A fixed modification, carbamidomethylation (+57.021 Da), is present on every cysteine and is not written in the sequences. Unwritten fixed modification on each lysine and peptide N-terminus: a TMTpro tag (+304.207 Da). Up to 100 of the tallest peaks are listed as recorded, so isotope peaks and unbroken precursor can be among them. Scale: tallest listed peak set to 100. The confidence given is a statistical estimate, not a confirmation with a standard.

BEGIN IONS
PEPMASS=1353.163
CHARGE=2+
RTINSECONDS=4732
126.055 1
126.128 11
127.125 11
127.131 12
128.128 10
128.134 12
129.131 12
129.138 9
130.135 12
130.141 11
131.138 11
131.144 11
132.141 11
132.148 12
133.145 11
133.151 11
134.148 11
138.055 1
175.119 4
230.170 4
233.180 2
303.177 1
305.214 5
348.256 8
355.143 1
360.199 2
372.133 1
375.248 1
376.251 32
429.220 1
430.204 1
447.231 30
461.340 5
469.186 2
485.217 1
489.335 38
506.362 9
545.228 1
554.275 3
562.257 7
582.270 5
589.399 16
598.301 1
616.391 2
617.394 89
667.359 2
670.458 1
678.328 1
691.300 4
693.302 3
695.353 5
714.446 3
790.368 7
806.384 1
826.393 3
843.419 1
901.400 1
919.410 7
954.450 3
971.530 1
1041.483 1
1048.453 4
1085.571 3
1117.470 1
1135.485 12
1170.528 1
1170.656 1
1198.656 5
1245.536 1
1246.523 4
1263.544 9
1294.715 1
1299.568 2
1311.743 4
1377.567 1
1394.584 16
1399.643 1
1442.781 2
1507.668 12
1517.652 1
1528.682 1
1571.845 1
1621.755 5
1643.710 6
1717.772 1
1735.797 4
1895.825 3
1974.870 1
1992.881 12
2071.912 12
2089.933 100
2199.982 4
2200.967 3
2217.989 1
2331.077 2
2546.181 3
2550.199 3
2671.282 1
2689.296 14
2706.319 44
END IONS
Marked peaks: 617.394 [b3], 489.335 [b2], 376.251 [b1], 447.231 [y5], 1394.584 [y13], 589.399 [a3], 129.131 [tag reporter], 128.134 [tag reporter], 127.131 [tag reporter], 1507.668 [y14], 132.148 [tag reporter], 130.135 [tag reporter], 1135.485 [y11], 2071.912 [y19-NH3], 126.128 [tag reporter], 131.138 [tag reporter], 133.145 [tag reporter], 130.141 [tag reporter], 127.125 [tag reporter], 134.148 [tag reporter], 133.151 [tag reporter], 132.141 [tag reporter], 131.144 [tag reporter], 128.128 [tag reporter], 1263.544 [y12], 129.138 [tag reporter], 348.256 [a1], 790.368 [y8], 919.410 [y9], 562.257 [y6], 1198.656 [b8], 461.340 [a2], 695.353 [int. PPCNLL], 305.214 [whole tag], 582.270 [int. PPCNL], 691.300 [y7], 1311.743 [b9], 1246.523 [y12-NH3], 175.119 [y1], 1048.453 [y10], 1085.571 [b7], 714.446 [b4], 360.199 [y4], 469.186 [int. PPCN], 1442.781 [b10], 372.133 [int. PCN], 355.143 [int. PPC], 1717.772 [y16-NH3], 485.217 [int. PCNL], 971.530 [b6], 901.400 [y9-H2O], 1170.656 [a8], 598.301 [int. PCNLL], 1377.567 [y13-NH3], 545.228 [y6-NH3], 1117.470 [y11-H2O], 1245.536 [y12-H2O], 303.177 [y3], 429.220 [y5-H2O], 1294.715 [b9-NH3], 430.204 [y5-NH3]
Proposed sequence: ALQPPCNLLMQSEEVEDSGGAR
Match probability: 0.99
PTMs: only the fixed ones | Calculated mass: 2704.3121 Da | Intensity explained: 69% | Species: Rattus norvegicus | Residues the ladder does not order: P5-C6, G20-A21

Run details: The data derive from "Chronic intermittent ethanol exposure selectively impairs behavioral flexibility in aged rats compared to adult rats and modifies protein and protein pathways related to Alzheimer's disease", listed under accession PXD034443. Derived from Rattus norvegicus. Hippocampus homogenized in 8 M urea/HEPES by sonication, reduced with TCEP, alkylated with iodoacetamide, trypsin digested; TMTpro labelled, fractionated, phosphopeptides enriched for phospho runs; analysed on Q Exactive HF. Sample details: material: hippocampus; time: young adult (8 weeks old at start); tmt mix: ethanol gavage and water gavage rats; fraction: 22. Digest: trypsin. These spectra were measured on Q Exactive HF.